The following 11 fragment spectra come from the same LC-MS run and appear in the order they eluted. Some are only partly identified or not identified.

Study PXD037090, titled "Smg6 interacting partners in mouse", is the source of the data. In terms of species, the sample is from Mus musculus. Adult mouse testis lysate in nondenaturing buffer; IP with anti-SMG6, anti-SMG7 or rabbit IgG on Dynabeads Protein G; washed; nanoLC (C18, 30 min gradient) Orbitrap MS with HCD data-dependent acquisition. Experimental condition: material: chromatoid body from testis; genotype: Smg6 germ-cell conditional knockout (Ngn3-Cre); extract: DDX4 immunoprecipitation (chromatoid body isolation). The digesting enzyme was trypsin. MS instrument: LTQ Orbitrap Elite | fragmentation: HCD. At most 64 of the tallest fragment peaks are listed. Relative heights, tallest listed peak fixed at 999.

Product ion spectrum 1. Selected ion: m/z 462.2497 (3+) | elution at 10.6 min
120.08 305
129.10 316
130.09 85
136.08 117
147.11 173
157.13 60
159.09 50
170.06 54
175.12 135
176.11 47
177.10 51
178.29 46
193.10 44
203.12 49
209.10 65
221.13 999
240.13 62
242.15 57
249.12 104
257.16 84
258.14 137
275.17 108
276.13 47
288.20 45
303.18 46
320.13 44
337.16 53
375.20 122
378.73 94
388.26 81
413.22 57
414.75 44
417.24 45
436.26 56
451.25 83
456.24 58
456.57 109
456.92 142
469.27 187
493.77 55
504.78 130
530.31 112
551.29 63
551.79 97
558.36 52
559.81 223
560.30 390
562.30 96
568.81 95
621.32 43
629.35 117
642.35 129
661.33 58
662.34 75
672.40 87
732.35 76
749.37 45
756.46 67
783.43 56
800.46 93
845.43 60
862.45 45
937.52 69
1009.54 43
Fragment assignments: y1 at 147.11; y2 at 275.17; y3 at 388.26; y5 at 558.36; y6 at 672.40; y7 at 800.46; y8 at 937.52; y8 2+ at 469.27; y9 2+ at 504.78; y10 2+ at 568.81; y11 2+ at 642.35; b2 at 249.12; y1-H2O at 129.10; y1-NH3 at 130.09; y2-H2O at 257.16; y2-NH3 at 258.14; y7-NH3 at 783.43; y10-NH3 2+ at 560.30; a2 at 221.13; prec-H2O 3+ at 456.24; prec-NH3 3+ at 456.57; internal AH at 209.10; internal LQ at 242.15; internal FQ at 276.13; internal QAH at 337.16; internal QNGL at 413.22; immonium F at 120.08
Match: TFQAHQNGLLQK
ID confidence: firm, 99%
Lower-ranked matches: nothing close
Mass error: +1.0 ppm; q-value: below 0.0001

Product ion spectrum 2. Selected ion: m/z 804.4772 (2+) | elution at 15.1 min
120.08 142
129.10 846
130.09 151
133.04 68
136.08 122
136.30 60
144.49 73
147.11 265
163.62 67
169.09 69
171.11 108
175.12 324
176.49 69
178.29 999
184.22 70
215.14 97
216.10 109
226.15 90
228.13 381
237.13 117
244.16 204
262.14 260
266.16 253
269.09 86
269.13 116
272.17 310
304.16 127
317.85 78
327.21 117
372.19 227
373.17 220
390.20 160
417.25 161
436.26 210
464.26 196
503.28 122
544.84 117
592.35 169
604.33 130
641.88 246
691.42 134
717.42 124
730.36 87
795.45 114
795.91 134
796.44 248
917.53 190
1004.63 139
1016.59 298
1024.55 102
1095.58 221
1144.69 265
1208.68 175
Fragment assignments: y1 at 147.11; y2 at 262.14; y3 at 390.20; y4 at 503.28; y5 at 604.33; y6 at 717.42; y8 at 917.53; y9 at 1016.59; y10 at 1144.69; b2 at 228.13; b3 at 327.21; b4 at 464.26; b5 at 592.35; b6 at 691.42; b9 at 1004.63; y1-H2O at 129.10; y1-NH3 at 130.09; y3-H2O at 372.19; y3-NH3 at 373.17; b10-NH3 2+ at 544.84; a4 at 436.26
Match: LNVHKVTVLTLQDK
ID confidence: firm, 99%
Lower-ranked matches: nothing close
Mass error: -0.5 ppm; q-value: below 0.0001

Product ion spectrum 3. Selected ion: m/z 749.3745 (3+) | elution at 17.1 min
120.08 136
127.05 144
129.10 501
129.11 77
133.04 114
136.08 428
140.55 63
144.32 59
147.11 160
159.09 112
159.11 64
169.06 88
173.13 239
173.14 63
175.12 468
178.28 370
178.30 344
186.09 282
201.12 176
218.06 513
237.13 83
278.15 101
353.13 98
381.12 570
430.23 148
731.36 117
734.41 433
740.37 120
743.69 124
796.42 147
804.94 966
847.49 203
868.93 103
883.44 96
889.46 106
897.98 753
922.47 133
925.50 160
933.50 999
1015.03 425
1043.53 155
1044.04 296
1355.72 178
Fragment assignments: y1 at 175.12; y7 at 734.41; y8 at 847.49; y12 at 1355.72; y14 2+ at 804.94; y16 2+ at 897.98; y17 2+ at 933.50; y18 2+ at 1015.03; y19 2+ at 1043.53; b2 at 218.06; b3 at 381.12; y14-NH3 2+ at 796.42; y16-NH3 2+ at 889.46; a1 at 133.04; a3 at 353.13; prec-NH3 3+ at 743.69; internal IS-CO at 173.13; internal IS at 201.12; immonium F at 120.08; immonium Y at 136.08; y19 2+ iso1 at 1044.04
Match: C(+57.02)GYAGEPRPTYFISSTVGKR
ID confidence: good, 90%
Lower-ranked matches: nothing close
Mass error: +3.0 ppm; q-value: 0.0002

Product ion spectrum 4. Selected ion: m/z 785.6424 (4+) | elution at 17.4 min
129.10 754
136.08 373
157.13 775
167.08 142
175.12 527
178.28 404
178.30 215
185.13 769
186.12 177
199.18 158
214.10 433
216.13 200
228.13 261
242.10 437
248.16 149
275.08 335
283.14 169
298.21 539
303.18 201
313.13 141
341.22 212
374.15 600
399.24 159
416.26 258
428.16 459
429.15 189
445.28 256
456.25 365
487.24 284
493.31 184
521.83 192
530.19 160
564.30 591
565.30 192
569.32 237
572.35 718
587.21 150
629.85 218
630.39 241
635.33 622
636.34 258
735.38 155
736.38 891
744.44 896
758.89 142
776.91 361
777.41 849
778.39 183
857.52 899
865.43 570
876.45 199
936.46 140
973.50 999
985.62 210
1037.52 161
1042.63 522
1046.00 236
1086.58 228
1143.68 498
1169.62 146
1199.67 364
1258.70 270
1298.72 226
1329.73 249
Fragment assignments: y2 at 248.16; y5 at 564.30; y6 at 635.33; y7 at 736.38; y8 at 865.43; y9 at 936.46; b2 at 185.13; b3 at 298.21; y1-H2O at 129.10; b11-H2O 2+ at 636.34; a2 at 157.13; immonium Y at 136.08
Match: ALLLSKLEYEEHKQDYENAETASTQTK
ID confidence: good, 90%
Lower-ranked matches: nothing close
Mass error: +1.5 ppm; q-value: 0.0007

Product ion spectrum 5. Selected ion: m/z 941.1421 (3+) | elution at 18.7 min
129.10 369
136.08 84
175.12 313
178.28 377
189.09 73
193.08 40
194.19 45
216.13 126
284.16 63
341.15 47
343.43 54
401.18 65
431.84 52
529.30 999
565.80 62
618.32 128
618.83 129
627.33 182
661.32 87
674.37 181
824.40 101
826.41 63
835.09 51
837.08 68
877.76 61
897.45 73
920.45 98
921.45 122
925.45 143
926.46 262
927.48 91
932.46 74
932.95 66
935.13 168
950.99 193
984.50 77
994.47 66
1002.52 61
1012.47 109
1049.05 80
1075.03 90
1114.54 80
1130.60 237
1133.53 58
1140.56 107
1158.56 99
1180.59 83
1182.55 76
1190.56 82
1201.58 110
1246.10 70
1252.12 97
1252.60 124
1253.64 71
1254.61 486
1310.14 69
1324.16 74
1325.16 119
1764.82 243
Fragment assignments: y1 at 175.12; y6 at 674.37; y10 2+ at 529.30; y18 2+ at 950.99; b2 at 189.09; b9 at 921.45; b17 at 1764.82; b26 2+ at 1324.16; y20-NH3 2+ at 1049.05; y23-NH3 2+ at 1201.58; y24-NH3 2+ at 1252.12; b3-H2O at 284.16; b22-NH3 2+ at 1114.54; prec-H2O 3+ at 935.13
Match: TSLTSSMGRPMTGTIQDGVARPMTAVR
ID confidence: tentative, 60%
Lower-ranked matches: nothing close

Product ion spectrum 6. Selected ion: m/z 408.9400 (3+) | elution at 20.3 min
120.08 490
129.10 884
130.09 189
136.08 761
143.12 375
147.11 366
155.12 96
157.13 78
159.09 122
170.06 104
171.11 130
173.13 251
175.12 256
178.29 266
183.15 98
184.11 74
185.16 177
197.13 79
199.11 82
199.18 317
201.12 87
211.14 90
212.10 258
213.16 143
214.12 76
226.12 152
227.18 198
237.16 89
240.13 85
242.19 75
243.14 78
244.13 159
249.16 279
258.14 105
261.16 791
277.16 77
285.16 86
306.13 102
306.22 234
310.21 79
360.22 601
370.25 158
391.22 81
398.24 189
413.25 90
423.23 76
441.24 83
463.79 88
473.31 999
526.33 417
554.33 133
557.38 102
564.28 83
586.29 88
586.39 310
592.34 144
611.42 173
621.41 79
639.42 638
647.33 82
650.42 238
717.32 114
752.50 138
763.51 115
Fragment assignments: y1 at 147.11; y2 at 261.16; y3 at 360.22; y4 at 473.31; y4 2+ at 237.16; y5 at 586.39; b2 at 242.19; b6 at 526.33; b7 at 639.42; b8 at 752.50; y1-H2O at 129.10; y1-NH3 at 130.09; y2-H2O at 243.14; y2-NH3 at 244.13; b7-H2O at 621.41; a7 at 611.42; internal GLGG at 285.16
Match: LKGLGGLILVNK
ID confidence: firm, 99%
Lower-ranked matches: nothing close
Mass error: +1.3 ppm; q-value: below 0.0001

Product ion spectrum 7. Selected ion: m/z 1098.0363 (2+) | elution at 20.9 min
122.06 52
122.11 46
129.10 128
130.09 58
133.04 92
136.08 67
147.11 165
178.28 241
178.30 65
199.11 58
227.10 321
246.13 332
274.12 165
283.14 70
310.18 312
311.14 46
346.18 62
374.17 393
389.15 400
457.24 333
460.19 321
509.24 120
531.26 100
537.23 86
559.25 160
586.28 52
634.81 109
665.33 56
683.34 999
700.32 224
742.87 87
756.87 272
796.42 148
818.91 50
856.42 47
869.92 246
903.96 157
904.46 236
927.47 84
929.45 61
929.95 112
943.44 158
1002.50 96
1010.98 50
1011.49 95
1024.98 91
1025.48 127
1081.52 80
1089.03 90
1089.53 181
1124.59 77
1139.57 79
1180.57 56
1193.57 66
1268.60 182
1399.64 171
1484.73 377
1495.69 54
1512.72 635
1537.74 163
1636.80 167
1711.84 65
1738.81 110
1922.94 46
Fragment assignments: y1 at 147.11; y2 at 310.18; y3 at 457.24; y4 at 586.28; y5 at 683.34; y6 at 796.42; y7 at 927.47; y9 at 1193.57; y12 at 1537.74; y13 2+ at 818.91; y15 2+ at 903.96; b2 at 274.12; b3 at 389.15; b4 at 460.19; b5 at 559.25; b9 at 1002.50; b10 at 1139.57; b11 at 1268.60; b11 2+ at 634.81; b12 at 1399.64; b12 2+ at 700.32; b13 at 1512.72; b13 2+ at 756.87; b15 2+ at 869.92; b16 2+ at 943.44; b17 2+ at 1024.98; y1-H2O at 129.10; y1-NH3 at 130.09; y5-H2O at 665.33; b13-NH3 at 1495.69; a1 at 133.04; a2 at 246.13; a5 at 531.26; a13 at 1484.73; prec-H2O 2+ at 1089.03; prec-NH3 2+ at 1089.53; internal PE-CO at 199.11; internal PE at 227.10; internal FY-CO at 283.14; internal FY at 311.14; internal EML at 374.17; internal PEFY at 537.23; immonium Y at 136.08; y15 2+ iso1 at 904.46; b17 2+ iso1 at 1025.48
Match: C(+57.02)LDAVVSTRHEMLPEFYK
ID confidence: firm, 99%
Lower-ranked matches: nothing close
Mass error: +1.3 ppm; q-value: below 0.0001

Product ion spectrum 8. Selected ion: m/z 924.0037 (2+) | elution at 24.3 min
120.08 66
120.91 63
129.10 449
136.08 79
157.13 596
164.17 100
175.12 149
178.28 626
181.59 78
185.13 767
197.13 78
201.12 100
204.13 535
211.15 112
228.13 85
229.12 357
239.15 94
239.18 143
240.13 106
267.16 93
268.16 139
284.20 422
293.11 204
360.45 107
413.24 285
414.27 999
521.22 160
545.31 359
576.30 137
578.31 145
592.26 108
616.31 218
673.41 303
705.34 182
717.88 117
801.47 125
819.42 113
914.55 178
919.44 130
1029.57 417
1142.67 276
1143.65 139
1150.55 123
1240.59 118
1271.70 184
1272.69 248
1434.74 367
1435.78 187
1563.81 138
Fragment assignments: y2 at 204.13; y4 at 414.27; y5 at 545.31; y6 at 673.41; y7 at 801.47; y8 at 914.55; y9 at 1029.57; y10 at 1142.67; y11 at 1271.70; y12 2+ at 717.88; y13 at 1563.81; b2 at 185.13; b3 at 284.20; b4 at 413.24; b5 at 576.30; b6 at 705.34; y1-H2O at 129.10; a2 at 157.13; internal VE-CO at 201.12; internal PL at 211.15; internal VE at 229.12; internal PLG at 268.16; internal EY at 293.11; internal VEYE at 521.22; immonium Y at 136.08
Match: ALVEYEIDLQKMPLGK
ID confidence: firm, 99%
Lower-ranked matches: nothing close
Mass error: +1.0 ppm; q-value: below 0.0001

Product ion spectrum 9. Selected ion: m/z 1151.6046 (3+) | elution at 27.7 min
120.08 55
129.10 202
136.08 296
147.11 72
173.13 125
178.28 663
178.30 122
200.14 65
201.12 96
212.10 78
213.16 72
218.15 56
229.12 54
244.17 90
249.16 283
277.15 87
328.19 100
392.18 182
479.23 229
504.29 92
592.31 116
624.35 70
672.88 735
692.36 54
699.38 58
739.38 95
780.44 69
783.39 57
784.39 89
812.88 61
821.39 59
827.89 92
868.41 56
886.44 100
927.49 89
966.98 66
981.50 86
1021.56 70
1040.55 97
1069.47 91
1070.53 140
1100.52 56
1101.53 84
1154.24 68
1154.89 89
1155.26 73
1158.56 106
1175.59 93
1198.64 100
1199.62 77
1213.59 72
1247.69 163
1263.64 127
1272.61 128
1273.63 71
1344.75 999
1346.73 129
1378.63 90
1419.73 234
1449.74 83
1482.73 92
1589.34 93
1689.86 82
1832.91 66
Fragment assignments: y1 at 147.11; y11 at 1247.69; y11 2+ at 624.35; y12 at 1344.75; y12 2+ at 672.88; b2 at 277.15; b3 at 392.18; b9 at 1069.47; b14 2+ at 827.89; y1-H2O at 129.10; a2 at 249.16; internal DIV at 328.19; immonium F at 120.08; immonium Y at 136.08
Match: YIDYGNTEILNRSDIVEIPPELQFSSIAKK
ID confidence: tentative, 60%
Lower-ranked matches: nothing close

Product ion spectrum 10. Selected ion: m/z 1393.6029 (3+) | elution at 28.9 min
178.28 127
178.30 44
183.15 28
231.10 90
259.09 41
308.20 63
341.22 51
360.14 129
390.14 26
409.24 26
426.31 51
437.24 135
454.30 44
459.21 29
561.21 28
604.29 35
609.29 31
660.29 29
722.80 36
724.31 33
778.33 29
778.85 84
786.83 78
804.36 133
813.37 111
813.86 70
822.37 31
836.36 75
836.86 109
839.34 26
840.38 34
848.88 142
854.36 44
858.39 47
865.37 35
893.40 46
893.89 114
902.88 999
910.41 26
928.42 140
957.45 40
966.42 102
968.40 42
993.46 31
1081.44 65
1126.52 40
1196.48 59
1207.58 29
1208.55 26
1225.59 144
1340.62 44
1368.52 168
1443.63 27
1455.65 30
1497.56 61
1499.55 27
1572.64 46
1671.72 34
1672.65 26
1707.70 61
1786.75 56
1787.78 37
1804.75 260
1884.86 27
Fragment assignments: y6 at 778.33; y7 at 865.37; y8 at 966.42; y9 at 1081.44; y10 at 1196.48; y12 at 1368.52; y13 at 1497.56; y15 at 1707.70; y15 2+ at 854.36; y16 at 1804.75; y16 2+ at 902.88; y17 2+ at 968.40; b4 at 341.22; b5 at 454.30; b9 at 928.42; b11 at 1126.52; b12 at 1225.59; b13 at 1340.62; b14 at 1455.65; b19 at 1884.86; y16-H2O at 1786.75; b9-H2O at 910.41; b12-H2O at 1207.58; a5 at 426.31; internal TE at 231.10; internal EE at 259.09; internal PPL at 308.20; internal TEE at 360.14; internal EEM at 390.14; internal PPLE at 437.24; internal VTEE at 459.21
Match: LGLGIDEDDPTVDDTSAAVTEEMPPLEGDDDTSRMEEVD
ID confidence: good, 90%
Lower-ranked matches: nothing close
Mass error: +0.7 ppm; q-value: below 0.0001

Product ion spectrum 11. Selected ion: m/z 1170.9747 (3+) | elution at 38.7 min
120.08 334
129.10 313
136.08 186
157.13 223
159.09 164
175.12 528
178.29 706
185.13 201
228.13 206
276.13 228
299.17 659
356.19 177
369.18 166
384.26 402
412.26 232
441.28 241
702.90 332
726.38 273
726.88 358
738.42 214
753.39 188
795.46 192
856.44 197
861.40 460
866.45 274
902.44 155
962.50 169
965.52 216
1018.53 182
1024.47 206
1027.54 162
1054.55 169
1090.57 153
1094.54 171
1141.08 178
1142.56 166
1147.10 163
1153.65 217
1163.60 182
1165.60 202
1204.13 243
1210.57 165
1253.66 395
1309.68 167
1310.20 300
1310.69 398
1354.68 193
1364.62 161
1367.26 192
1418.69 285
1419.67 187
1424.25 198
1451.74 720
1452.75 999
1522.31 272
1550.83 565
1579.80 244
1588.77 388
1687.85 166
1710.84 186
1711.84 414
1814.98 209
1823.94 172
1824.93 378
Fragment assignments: y1 at 175.12; y7 at 866.45; y8 at 965.52; y9 at 1094.54; y11 at 1354.68; y12 at 1451.74; y12 2+ at 726.38; y13 at 1579.80; y14 at 1710.84; y15 at 1823.94; y17 2+ at 1018.53; y23 2+ at 1309.68; b2 at 185.13; b4 at 299.17; b5 at 412.26; a2 at 157.13; a5 at 384.26; internal LGG at 228.13; internal GPVD at 369.18; immonium F at 120.08; y12 2+ iso1 at 726.88; y12 iso1 at 1452.75
Match: ALGGIGPVDLLVNNAALVIMQPFLEVTKEAFDR
ID confidence: good, 90%
Lower-ranked matches: nothing close
Mass error: +1.9 ppm; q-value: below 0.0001